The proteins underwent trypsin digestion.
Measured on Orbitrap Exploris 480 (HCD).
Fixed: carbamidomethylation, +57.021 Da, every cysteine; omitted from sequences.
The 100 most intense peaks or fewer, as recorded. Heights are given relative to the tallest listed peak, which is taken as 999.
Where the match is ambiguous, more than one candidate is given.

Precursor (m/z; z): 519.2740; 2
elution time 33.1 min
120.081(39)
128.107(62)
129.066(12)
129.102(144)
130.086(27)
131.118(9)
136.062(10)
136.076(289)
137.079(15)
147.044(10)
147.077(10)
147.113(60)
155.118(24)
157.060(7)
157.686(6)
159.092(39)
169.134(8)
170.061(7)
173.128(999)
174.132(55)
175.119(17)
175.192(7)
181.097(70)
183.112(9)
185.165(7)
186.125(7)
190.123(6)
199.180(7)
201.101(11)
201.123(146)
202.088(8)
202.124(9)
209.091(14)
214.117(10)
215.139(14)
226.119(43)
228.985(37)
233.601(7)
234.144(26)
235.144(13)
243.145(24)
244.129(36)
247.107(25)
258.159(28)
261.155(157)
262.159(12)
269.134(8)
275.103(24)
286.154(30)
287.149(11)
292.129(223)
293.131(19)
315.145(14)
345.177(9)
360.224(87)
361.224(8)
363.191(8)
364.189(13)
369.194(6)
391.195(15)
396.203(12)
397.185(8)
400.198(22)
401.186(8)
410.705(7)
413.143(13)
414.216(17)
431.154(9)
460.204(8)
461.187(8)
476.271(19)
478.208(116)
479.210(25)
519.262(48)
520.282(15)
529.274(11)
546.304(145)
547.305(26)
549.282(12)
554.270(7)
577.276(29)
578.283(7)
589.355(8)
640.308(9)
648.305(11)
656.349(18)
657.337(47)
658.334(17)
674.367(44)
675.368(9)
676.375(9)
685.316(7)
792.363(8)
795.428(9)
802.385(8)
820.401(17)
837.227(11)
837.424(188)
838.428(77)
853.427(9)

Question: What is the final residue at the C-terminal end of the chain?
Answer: Lysine, symbol K.

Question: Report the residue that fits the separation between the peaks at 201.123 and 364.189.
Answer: Gap of 163.066 observed, consistent with residue mass 163.063 for tyrosine (Y).

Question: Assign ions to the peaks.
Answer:
mz,ion
129.102,y1-H2O
130.086,y1-NH3
136.076,imm(Y)
137.079,imm(Y) M+1
147.113,y1
159.092,imm(W)
173.128,a2
174.132,a2 M+1
183.112,b2-H2O
186.125,int VN-CO
201.123,b2
202.124,b2 M+1
214.117,int VN
243.145,y2-H2O
244.129,y2-NH3
258.159,int WV-CO
261.155,y2
262.159,y2 M+1
286.154,int WV
287.149,int QW-CO
292.129,int YQ
293.131,int YQ M+1
315.145,int QW
360.224,y3
361.224,y3 M+1
364.189,b3
391.195,int VYQ
400.198,int WVN
410.705,y6-NH3^2+
414.216,int QWV
478.208,int YQW
479.210,int YQW M+1
529.274,y4-NH3
546.304,y4
547.305,y4 M+1
577.276,int VYQW
578.283,int VYQW M+1
657.337,y5-NH3
674.367,y5
675.368,y5 M+1
820.401,y6-NH3
837.424,y6
838.428,y6 M+1

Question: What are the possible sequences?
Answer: TVYQWVNK - high

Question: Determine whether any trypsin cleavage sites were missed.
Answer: No missed sites.

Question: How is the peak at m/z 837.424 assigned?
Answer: Peak at m/z 837.424, assigned y6: the last 6 residues (YQWVNK), charge 1+.

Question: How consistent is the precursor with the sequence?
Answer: Theoretical m/z = 519.2744, thus error = -0.7 ppm.